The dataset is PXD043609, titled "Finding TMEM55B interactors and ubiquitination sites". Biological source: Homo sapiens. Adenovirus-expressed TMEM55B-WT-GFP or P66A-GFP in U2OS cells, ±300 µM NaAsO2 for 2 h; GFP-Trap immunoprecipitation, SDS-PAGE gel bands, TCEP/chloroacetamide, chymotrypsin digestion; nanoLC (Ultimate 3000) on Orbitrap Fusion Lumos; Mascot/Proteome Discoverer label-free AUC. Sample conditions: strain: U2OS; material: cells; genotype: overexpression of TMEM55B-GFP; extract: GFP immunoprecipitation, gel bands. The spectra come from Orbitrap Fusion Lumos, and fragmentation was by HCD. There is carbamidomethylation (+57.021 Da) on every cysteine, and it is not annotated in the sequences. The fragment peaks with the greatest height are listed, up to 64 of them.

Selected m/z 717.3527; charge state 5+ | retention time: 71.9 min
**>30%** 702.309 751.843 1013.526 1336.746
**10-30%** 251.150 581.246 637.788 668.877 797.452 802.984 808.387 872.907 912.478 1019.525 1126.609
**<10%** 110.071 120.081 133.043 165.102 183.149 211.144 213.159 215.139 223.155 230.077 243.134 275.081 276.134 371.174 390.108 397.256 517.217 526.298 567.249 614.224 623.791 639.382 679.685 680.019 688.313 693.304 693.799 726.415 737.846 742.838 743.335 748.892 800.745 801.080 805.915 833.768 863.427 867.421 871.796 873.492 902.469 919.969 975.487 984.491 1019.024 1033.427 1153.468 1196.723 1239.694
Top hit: HLGNGACAHDQLEVIELDNCPLITDASLEHLK
Confidence: 99%
PTMs: only the fixed ones
Elemental formula: C152H244N44O52S2
Calculated monoisotopic mass: 3581.7243 Da
Mass error: +0.8 ppm
Matched intensity: 81%
Protein: F-box/LRR-repeat protein 20 (FBXL20, Q96IG2)
Measured neutral mass: 3581.727 Da
Order not shown by the fragments: H1-L2, G3-D10, H30-K32
What each peak is:
- 397.256: y3 +HLK
- 526.298: y4 +E
- 639.382: y5 +L
- 726.415: y6 +S
- 797.452: y7 +A
- 912.478: y8 +D
- 1013.526: y9 +T
- 1126.609: y10 +I
- 1239.694: y11 +L
- 1336.746: y12 +P
- 668.877: y12++
- 748.892: y13++ +C
- 805.915: y14++ +N
- 863.427: y15++ +D
- 919.969: y16++ +L
- 984.491: y17++ +E
- 251.150: b2 +HL
- 1033.427: b10
- 517.217: b10++
- 581.246: b11++ +Q
- 637.788: b12++ +L
- 702.309: b13++ +E
- 751.843: b14++ +V
- 808.387: b15++ +I
- 872.907: b16++ +E
- 975.487: y17-H2O++
- 693.304: b13-H2O++
- 693.799: b13-NH3++
- 742.838: b14-H2O++
- 743.335: b14-NH3++
- 223.155: a2
- 183.149: internal PL-CO
- 211.144: internal PL
- 213.159: internal VI
- 215.139: internal IT
- 230.077: internal DN
- 243.134: internal LE
- 275.081: internal NC
- 371.174: internal CPL
- 390.108: internal DNC
- 110.071: immonium H
- 133.043: immonium C(cam)